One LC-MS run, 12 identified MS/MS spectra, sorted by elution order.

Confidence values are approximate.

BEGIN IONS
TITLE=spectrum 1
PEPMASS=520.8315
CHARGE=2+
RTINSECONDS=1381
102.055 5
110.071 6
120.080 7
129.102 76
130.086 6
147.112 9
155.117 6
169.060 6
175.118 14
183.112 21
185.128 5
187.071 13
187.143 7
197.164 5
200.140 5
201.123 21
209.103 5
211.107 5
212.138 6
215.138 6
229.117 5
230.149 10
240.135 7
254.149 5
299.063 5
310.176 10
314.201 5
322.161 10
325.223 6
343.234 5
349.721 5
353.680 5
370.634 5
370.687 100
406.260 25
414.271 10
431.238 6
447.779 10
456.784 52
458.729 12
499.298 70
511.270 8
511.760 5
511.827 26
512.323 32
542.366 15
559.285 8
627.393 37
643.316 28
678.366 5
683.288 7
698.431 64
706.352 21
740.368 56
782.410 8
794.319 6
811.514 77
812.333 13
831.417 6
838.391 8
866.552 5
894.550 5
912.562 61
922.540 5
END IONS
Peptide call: KTLAKPNIR, 99%
Annotation: y7 811.514, y4 499.298, y6 698.431, y8 912.562, y8^2 456.784, y5 627.393, parent-NH3^2 512.323, parent-H2O^2 511.827, y7^2 406.260, b5 542.366, y1 175.118, b4 414.271, y8-H2O^2 447.779, b2 230.149, internal TL-CO 187.143, b2-H2O 212.138, b3-H2O 325.223, internal TL 215.138, y8-H2O 894.550, internal AK 200.140, y6^2 349.721, internal LA 185.128, y5^2 314.201, b3 343.234, b8 866.552

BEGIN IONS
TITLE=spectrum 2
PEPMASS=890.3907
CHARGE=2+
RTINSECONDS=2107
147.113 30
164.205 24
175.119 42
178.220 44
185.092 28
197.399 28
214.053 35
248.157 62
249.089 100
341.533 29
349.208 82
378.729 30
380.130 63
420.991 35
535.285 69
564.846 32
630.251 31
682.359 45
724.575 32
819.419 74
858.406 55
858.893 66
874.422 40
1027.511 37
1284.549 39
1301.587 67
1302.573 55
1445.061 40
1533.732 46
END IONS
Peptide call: TM(ox)MVNC(cam)HAHFWTTK, 98%
Annotation: b2 249.089, y3 349.208, y6 819.419, y4 535.285, y10 1301.587, b3 380.130, y2 248.157, y5 682.359, y10-NH3 1284.549, y8 1027.511, y1 147.113, b2-CH4SO 185.092

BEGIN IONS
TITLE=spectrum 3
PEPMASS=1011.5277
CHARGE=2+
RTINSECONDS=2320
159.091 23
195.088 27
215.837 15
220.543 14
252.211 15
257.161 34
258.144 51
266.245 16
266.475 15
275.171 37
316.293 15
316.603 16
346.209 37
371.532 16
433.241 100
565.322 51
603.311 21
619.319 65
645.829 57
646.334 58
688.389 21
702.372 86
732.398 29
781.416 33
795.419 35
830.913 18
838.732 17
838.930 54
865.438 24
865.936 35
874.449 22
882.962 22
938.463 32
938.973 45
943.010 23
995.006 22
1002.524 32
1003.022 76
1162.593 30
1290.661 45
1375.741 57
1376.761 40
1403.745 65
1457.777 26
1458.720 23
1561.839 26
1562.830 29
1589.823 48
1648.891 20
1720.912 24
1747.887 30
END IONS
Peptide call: HGTLRPGVTNEQLWSAQK, 99%
Annotation: y4 433.241, b13^2 702.372, parent-NH3^2 1003.022, b13 1403.745, y5 619.319, b12^2 iso1 646.334, a13 1375.741, b12^2 645.829, b15^2 838.930, y2-NH3 258.144, b5 565.322, b14 1589.823, b12 1290.661, b17^2 iso1 938.973, y3 346.209, y2 275.171, b14^2 795.419, b16-NH3^2 865.936, y2-H2O 257.161, parent-H2O^2 1002.524, b17^2 938.463, b11 1162.593, b16 1747.887, y6 732.398, b2 195.088, b16-H2O^2 865.438, y17^2 943.010, Imm-W 159.091, b16^2 874.449

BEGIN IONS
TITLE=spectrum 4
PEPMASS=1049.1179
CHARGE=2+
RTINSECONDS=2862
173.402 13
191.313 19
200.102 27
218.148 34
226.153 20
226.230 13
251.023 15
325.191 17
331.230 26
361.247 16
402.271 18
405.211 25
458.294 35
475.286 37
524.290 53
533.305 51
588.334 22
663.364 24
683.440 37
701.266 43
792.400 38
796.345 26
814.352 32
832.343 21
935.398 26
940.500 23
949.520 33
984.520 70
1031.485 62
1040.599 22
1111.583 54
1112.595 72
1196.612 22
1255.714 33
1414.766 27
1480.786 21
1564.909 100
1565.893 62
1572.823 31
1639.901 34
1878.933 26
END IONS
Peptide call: KFEKPVLTLTEQPKPLTK, 90%
Annotation: y14 1564.909, b4 533.305, y6 683.440, y4 458.294, y11 1255.714, b3 405.211, parent-NH3^2 1040.599, y3 361.247

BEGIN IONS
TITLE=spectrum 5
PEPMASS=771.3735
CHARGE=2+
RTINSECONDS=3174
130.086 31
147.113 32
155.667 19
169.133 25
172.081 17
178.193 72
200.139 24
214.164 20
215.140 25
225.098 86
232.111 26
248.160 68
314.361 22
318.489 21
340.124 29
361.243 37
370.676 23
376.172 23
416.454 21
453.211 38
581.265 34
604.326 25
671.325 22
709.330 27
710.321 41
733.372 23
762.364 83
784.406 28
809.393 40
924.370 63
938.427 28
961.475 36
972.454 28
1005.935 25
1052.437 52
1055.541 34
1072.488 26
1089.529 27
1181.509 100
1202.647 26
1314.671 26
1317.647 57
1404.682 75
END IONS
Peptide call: HSDLQEVENEITK, 99%
Annotation: b10 1181.509, b2 225.098, parent-H2O^2 762.364, y12 1404.682, y2 248.160, y11 1317.647, b6 710.321, b7 809.393, b4 453.211, y3 361.243, y8 961.475, b5 581.265, y1 147.113, y1-NH3 130.086, b3 340.124, b8 938.427, y9 1089.529, y10 1202.647, internal IT 215.140, y5 604.326, y6 733.372

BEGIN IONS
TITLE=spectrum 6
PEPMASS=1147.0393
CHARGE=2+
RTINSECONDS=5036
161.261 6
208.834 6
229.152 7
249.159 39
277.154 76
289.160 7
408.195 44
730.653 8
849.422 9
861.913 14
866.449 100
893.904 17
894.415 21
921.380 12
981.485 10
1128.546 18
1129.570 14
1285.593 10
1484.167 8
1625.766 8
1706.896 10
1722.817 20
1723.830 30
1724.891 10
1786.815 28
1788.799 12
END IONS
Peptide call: YIMVPSGNM(ox)GVFDPTEIHNR, 90%
Annotation: y7 866.449, b2 277.154, b3 408.195, a2 249.159, y16-CH4SO iso1 1723.830, y16 1786.815, y16-CH4SO 1722.817, y9 1128.546, y16^2 893.904, y16-CH4SO^2 861.913, y8 981.485, y7-NH3 849.422, y15-CH4SO 1625.766, y2 289.160

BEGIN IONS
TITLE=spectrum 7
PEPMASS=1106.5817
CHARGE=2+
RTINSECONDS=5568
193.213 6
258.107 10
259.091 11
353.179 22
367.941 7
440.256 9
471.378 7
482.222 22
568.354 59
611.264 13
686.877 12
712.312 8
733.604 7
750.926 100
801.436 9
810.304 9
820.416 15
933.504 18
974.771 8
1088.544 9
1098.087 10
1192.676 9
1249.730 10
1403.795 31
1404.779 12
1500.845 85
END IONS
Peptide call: (pyro)-QLQEETPPGGPLTEALPPARK, 90%
Annotation: y15^2 750.926, y15 1500.845, y5 568.354, y14 1403.795, b4 482.222, b3 353.179, b5 611.264, internal EE 259.091, y12 1249.730, internal QE 258.107, b6 712.312

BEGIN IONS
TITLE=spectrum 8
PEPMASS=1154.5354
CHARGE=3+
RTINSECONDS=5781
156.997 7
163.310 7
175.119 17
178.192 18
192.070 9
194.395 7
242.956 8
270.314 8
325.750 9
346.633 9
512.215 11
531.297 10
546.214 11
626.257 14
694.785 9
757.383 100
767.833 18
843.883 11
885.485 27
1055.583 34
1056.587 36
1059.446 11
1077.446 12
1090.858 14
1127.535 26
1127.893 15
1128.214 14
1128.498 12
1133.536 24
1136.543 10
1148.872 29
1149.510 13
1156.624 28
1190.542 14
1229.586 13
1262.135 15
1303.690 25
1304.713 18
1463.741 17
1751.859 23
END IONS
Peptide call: EGSTHNWQHITDQIGM(ox)FC(cam)FTGLKPEQVER, 90%
Annotation: y6 757.383, y9 iso1 1056.587, y9 1055.583, parent-NH3^3 1148.872, y10 1156.624, y7 885.485, y19-H2O^2 1127.535, y11 1303.690, b13^2 767.833, y1 175.119, y12 1463.741, b6 626.257, b10 1190.542, b9 1077.446, b5 512.215, b15-H2O^2 843.883, b9-H2O 1059.446, y19^2 1136.543, y4 531.297

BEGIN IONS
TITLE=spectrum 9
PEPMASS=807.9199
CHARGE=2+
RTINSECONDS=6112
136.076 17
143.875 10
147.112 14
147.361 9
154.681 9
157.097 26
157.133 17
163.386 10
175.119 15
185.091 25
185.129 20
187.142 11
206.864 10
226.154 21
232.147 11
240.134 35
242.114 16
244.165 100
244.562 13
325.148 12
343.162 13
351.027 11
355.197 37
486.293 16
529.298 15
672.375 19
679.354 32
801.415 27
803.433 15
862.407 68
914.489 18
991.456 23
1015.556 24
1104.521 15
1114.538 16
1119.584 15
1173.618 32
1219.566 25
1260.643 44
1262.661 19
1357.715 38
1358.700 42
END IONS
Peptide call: GSLPSGTTIEWLEPK, 99%
Annotation: y2 244.165, y11 1260.643, y12 1357.715, b4 355.197, b3-H2O 240.134, y12^2 679.354, y10 1173.618, y6 801.415, internal PS-CO 157.097, internal PS 185.091, y8 1015.556, y2-H2O 226.154, y5 672.375, y7 914.489, y4 486.293, internal PSG 242.114, y1 147.112, internal PSGT 343.162

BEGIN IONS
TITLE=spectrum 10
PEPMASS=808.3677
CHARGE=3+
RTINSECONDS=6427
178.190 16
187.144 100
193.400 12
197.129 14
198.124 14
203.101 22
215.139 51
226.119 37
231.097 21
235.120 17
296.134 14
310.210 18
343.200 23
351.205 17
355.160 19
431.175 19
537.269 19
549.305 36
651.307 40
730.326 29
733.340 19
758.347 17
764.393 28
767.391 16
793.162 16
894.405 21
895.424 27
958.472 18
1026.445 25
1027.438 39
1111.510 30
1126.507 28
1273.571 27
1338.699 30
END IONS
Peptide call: TEEAEGILDPQESEMLNFNEK, 90%
Annotation: y5 651.307, y9 1111.510, b7 730.326, y6 764.393, y7 895.424, a2 203.101, b2 231.097, y4 537.269, y12^2 733.340, internal PQE 355.160, b4 431.175

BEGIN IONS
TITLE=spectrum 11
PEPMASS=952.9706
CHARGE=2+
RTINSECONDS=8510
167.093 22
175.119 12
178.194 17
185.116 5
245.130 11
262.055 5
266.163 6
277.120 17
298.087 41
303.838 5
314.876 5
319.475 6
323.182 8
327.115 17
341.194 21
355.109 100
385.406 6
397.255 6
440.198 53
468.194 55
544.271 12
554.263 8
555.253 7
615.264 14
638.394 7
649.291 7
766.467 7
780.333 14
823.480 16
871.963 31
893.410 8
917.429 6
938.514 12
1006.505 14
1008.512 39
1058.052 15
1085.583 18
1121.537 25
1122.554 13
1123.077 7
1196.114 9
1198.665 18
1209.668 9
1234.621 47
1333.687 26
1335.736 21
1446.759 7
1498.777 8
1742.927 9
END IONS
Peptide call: EGASNLVIDLIMNASSDR, 99%
Annotation: y11 1234.621, y12 1333.687, y10 1121.537, y7 780.333, y9 1006.505, y1 175.119, b6-H2O 554.263, y8 893.410, y6 649.291, y13 1446.759

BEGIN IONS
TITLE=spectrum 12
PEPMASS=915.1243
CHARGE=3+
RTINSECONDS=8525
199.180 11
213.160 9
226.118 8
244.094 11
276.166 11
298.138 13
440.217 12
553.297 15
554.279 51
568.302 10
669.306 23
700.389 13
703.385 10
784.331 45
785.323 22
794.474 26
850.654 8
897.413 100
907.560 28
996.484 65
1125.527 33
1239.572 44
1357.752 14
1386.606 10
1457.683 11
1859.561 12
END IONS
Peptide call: LLKPAEAALYTDAFNEVIDDFMTR, 99%
Annotation: y7 897.413, y8 996.484, y4 554.279, y6 784.331, y10 1239.572, y9 1125.527, b9 907.560, b8 794.474, y5 669.306, internal PAEAAL 553.297, b13 1357.752, internal PAE 298.138, internal PAEAA 440.217, a2 199.180, y2 276.166, y12 1457.683, internal NE 244.094, internal VI 213.160

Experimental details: Sampled organism(s): Homo sapiens. The sample: material: retinal pigment epithelium, organelle-enriched fraction; clinical group: no AMD (Minnesota Grading System stage 1). Proteolysis was carried out with trypsin. These spectra were measured on Orbitrap Fusion Lumos.